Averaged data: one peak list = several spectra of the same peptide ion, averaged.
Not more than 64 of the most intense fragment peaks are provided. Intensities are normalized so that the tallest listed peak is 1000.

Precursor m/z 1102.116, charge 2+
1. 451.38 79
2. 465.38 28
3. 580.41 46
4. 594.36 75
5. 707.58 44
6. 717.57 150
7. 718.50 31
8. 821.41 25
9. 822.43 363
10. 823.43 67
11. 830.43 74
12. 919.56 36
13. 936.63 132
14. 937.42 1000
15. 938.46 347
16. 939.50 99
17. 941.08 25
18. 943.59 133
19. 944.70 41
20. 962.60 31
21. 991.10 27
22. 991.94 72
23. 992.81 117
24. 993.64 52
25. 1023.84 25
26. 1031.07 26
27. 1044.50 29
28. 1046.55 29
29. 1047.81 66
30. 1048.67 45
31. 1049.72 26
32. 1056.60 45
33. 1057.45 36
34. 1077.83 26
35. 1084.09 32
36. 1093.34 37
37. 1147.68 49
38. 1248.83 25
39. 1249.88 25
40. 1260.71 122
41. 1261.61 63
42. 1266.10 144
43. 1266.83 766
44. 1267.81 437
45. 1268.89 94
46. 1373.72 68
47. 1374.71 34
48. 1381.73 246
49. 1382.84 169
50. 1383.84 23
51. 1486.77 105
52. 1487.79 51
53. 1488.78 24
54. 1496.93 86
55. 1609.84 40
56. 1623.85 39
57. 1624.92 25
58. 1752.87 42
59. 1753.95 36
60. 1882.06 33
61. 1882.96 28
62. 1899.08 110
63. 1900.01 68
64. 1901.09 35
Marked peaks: y1 at 451.38, b1 at 465.38, y2 at 580.41, b2 at 594.36, y3 at 717.57, y3 M+1 at 718.50, b4 at 822.43, b4 M+1 at 823.43, y4 at 830.43, b5-H2O at 919.56, b5 at 937.42, b5 M+1 at 938.46, y5 at 943.59, y5 M+1 at 944.70, y6 at 1056.60, y6 M+1 at 1057.45, b7 at 1147.68, y8-H2O at 1248.83, b8 at 1260.71, b8 M+1 at 1261.61, y8 at 1266.83, y8 M+1 at 1267.81, b9 at 1373.72, b9 M+1 at 1374.71, y9 at 1381.73, y9 M+1 at 1382.84, b10 at 1486.77, b10 M+1 at 1487.79, y10 at 1496.93, y11 at 1609.84, b11 at 1623.85, b11 M+1 at 1624.92, b12 at 1752.87, b12 M+1 at 1753.95
Assignment: [iTRAQ8plex]-C[Carbamidomethyl]ELDDPLILIHEK[iTRAQ8plex]
Estimated probability: 0.99
Mods: an iTRAQ 8-plex tag on the N-terminus, carbamidomethylation on C1 and an iTRAQ 8-plex tag on K13 | Monoisotopic mass: 2202.2180 Da | Intensity explained: 76% | Bond coverage: 11 of 12 | From protein: Chaperonin CPN60, mitochondrial (CPN60, P29197)

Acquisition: The sample was taken from Arabidopsis thaliana. Fragment ions were generated by CID. Fragment masses are of low resolution, good to about 0.5 m/z.